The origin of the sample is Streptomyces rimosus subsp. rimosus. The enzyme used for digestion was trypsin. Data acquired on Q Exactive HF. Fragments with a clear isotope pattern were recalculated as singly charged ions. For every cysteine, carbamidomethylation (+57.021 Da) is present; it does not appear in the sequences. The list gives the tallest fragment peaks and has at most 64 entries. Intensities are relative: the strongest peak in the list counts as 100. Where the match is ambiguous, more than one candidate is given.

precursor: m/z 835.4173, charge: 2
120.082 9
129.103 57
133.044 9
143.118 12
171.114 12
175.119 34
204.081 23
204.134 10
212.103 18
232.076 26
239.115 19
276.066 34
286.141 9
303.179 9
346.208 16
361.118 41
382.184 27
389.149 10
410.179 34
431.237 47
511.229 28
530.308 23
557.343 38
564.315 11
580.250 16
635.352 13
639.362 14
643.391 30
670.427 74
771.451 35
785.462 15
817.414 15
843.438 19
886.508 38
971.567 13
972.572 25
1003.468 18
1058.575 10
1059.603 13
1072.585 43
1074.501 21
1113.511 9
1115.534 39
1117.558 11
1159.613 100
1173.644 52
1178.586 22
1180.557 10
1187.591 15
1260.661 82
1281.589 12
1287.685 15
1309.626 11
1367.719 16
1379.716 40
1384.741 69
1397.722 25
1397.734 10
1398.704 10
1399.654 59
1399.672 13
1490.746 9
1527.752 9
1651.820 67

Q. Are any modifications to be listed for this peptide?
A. No, none.

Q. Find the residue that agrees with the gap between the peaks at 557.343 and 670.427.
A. The spacing comes out at 113.084. That corresponds to leucine or isoleucine (L/I), residue mass 113.084.

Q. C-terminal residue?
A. Arginine, written R.

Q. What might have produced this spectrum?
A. SGQHTSWTDLPLTAR
Posterior probability: 99%

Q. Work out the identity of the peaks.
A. 175.119 [y1], 382.184 [a4], 410.179 [b4], 511.229 [b5], 557.343 [y5], 580.250 [b6-H2O], 670.427 [y6], 785.462 [y7], 886.508 [y8], 1072.585 [y9], 1113.511 [b10], 1159.613 [y10], 1260.661 [y11], 1379.716 [y12-H2O], 1397.722 [y12]

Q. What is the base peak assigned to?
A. Peak m/z 1159.613 -> y10: the last 10 residues (SWTDLPLTAR), charge 1+.

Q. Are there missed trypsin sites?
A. There are none.

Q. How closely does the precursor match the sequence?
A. Since the calculated m/z is 835.4183, the error works out to -1.2 ppm.